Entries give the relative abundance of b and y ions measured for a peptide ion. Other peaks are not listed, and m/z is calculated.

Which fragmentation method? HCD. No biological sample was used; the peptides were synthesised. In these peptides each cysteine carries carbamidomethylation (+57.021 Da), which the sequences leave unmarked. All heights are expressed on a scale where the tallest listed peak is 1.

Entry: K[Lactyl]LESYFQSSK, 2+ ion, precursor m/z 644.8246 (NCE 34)
147.11 <0.302> y1
234.14 <0.121> y2
314.21 <0.497> b2
321.18 <0.325> y3
443.25 <0.655> b3
449.24 <0.210> y4
530.28 <0.019> b4
596.30 <0.281> y5
759.37 <0.169> y6
846.40 <0.411> y7
975.44 <1.000> y8
1088.53 <0.297> y9

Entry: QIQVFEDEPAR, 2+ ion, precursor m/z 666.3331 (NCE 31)
175.12 <0.744> y1
242.15 <0.416> b2
343.21 <0.273> y3
370.21 <0.331> b3
472.25 <0.303> y4
587.28 <0.220> y5
716.32 <0.539> y6
745.39 <0.174> b6
863.39 <1.000> y7
962.46 <0.586> y8
1090.52 <0.495> y9
1203.60 <0.067> y10

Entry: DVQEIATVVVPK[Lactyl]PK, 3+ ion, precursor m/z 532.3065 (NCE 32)
147.11 <0.201> y1
244.17 <0.197> y2
271.17 <0.153> y4^2
320.71 <0.010> y5^2
343.16 <0.040> b3
444.28 <0.064> y3
470.30 <0.005> y8^2
472.20 <0.177> b4
541.33 <1.000> y4
585.29 <0.100> b5
640.40 <0.215> y5
656.33 <0.084> b6
676.38 <0.009> b12^2
739.47 <0.158> y6
757.37 <0.056> b7
838.54 <0.030> y7
856.44 <0.021> b8
939.59 <0.017> y8
1054.58 <0.004> b10
1123.71 <0.023> y10

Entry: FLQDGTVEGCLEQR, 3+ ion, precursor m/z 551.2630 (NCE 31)
175.12 <0.675> y1
261.16 <0.351> b2
303.18 <0.715> y2
353.17 <0.168> y5^2
389.22 <0.119> b3
432.22 <0.686> y3
495.74 <0.015> y8^2
504.25 <0.076> b4
545.30 <0.627> y4
561.27 <0.018> b5
662.31 <0.293> b6
705.33 <0.373> y5
761.38 <0.109> b7
762.36 <1.000> y6
890.43 <0.026> b8
891.40 <0.649> y7
947.45 <0.025> b9
990.47 <0.016> y8
1091.52 <0.037> y9

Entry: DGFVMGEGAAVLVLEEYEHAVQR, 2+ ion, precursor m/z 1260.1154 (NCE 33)
173.06 <0.071> b2
175.12 <0.159> y1
303.18 <0.094> y2
320.12 <1.000> b3
402.25 <0.116> y3
419.19 <0.260> b4
473.28 <0.143> y4
610.34 <0.382> y5
739.38 <0.122> y6
793.32 <0.064> b8
864.36 <0.104> b9
902.45 <0.202> y7
935.39 <0.081> b10
1031.49 <0.233> y8
1034.46 <0.061> b11
1160.53 <0.341> y9
1273.62 <0.625> y10
1372.69 <0.435> y11
1485.77 <0.672> y12
1584.84 <0.333> y13
1655.88 <0.361> y14
1726.91 <0.070> y15
1783.93 <0.236> y16
1970.00 <0.132> y18

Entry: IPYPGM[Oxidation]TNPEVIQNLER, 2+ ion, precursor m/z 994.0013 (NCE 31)
175.12 <0.458> y1
211.14 <0.566> b2
304.16 <0.091> y2
374.21 <0.319> b3
417.25 <0.049> y3
471.26 <0.029> b4
528.28 <0.040> b5
531.29 <0.193> y4
659.35 <0.181> y5
675.32 <0.062> b6
758.87 <0.007> y13^2
772.43 <0.214> y6
807.40 <0.861> y14^2
871.50 <0.117> y7
888.93 <0.113> y15^2
890.41 <0.009> b8
937.46 <0.273> y16^2
1000.54 <0.062> y8
1097.59 <1.000> y9
1211.64 <0.260> y10
1215.57 <0.004> b11
1312.69 <0.244> y11
1328.66 <0.007> b12
1516.74 <0.077> y13
1613.80 <0.173> y14
1776.86 <0.042> y15
1812.88 <0.007> b16

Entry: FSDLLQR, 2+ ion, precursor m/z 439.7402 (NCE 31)
175.12 <0.207> y1
235.11 <0.188> b2
265.18 <0.011> y4^2
303.18 <0.008> y2
322.69 <0.001> y5^2
350.13 <0.102> b3
366.21 <0.009> y6^2
416.26 <0.229> y3
529.35 <0.490> y4
576.30 <0.005> b5
644.37 <0.855> y5
704.36 <0.010> b6
731.40 <1.000> y6

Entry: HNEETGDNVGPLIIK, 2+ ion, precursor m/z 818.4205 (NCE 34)
147.11 <1.000> y1
252.11 <0.805> b2
260.20 <0.416> y2
527.22 <0.496> b10^2
640.44 <0.439> y6
897.33 <0.380> b8
996.40 <0.524> b9
1053.42 <0.847> b10
1263.56 <0.390> b12
1384.73 <0.536> y13

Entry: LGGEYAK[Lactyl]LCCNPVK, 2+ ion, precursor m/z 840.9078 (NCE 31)
147.11 <0.875> y1
171.11 <0.353> b2
228.13 <0.798> b3
246.18 <0.073> y2
343.23 <1.000> y3
357.18 <0.647> b4
457.28 <0.537> y4
520.24 <0.180> b5
591.28 <0.177> b6
777.34 <0.053> y6
791.39 <0.158> b7
890.42 <0.108> y7
1567.72 <0.156> y13

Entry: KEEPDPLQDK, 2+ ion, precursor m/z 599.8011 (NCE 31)
147.11 <0.151> y1
258.14 <0.046> b2
262.14 <0.036> y2
348.66 <0.002> b6^2
390.20 <0.015> y3
405.21 <0.003> b7^2
526.75 <0.005> b9^2
599.27 <0.092> b5
600.34 <1.000> y5
696.32 <0.004> b6
809.40 <0.014> b7
812.41 <0.045> y7
937.46 <0.004> b8
941.46 <0.030> y8
1052.49 <0.009> b9
1070.50 <0.025> y9

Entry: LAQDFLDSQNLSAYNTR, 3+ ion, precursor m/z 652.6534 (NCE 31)
175.12 <0.071> y1
185.13 <0.139> b2
276.17 <0.064> y2
277.14 <0.006> y4^2
313.19 <0.170> b3
356.17 <0.043> y6^2
390.21 <0.117> y3
428.21 <0.066> b4
553.27 <0.320> y4
575.28 <0.118> b5
577.28 <0.022> y10^2
624.31 <0.420> y5
688.37 <0.058> b6
711.34 <1.000> y6
803.39 <0.060> b7
824.43 <0.173> y7
886.42 <0.001> y15^2
890.43 <0.031> b8
938.47 <0.190> y8
1018.48 <0.036> b9
1132.53 <0.075> b10
1153.56 <0.027> y10
1245.61 <0.005> b11
1268.59 <0.010> y11
1381.67 <0.001> y12

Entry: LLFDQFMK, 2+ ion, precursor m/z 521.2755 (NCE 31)
147.11 <0.126> y1
227.18 <0.313> b2
278.15 <0.144> y2
374.24 <0.008> b3
408.19 <0.005> y6^2
425.22 <0.150> y3
489.27 <0.004> b4
553.28 <0.184> y4
617.33 <0.002> b5
668.31 <0.208> y5
815.38 <1.000> y6
928.46 <0.272> y7

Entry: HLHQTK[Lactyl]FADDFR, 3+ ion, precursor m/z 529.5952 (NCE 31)
175.12 <1.000> y1
194.61 <0.006> b3^2
219.11 <0.069> y3^2
251.15 <0.125> b2
258.64 <0.126> b4^2
309.16 <0.109> b5^2
322.19 <0.995> y2
388.21 <0.161> b3
409.22 <0.175> b6^2
437.21 <0.232> y3
482.75 <0.064> b7^2
485.74 <0.073> y7^2
516.27 <0.038> b4
518.27 <0.073> b8^2
536.26 <0.033> y8^2
552.24 <0.171> y4
575.79 <0.047> b9^2
617.32 <0.172> b5
623.28 <0.440> y5
633.30 <0.085> b10^2
668.82 <0.021> y10^2
706.83 <0.021> b11^2
770.35 <0.481> y6
817.43 <0.038> b6
970.46 <0.079> y7
1150.56 <0.015> b9

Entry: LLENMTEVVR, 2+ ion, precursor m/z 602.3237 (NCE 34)
175.12 <0.331> y1
227.18 <0.269> b2
274.19 <0.065> y2
356.22 <0.027> b3
373.26 <0.094> y3
470.26 <0.015> b4
502.30 <0.152> y4
603.35 <0.370> y5
734.39 <0.229> y6
831.39 <0.068> b7
848.43 <0.577> y7
977.47 <1.000> y8
1090.56 <0.157> y9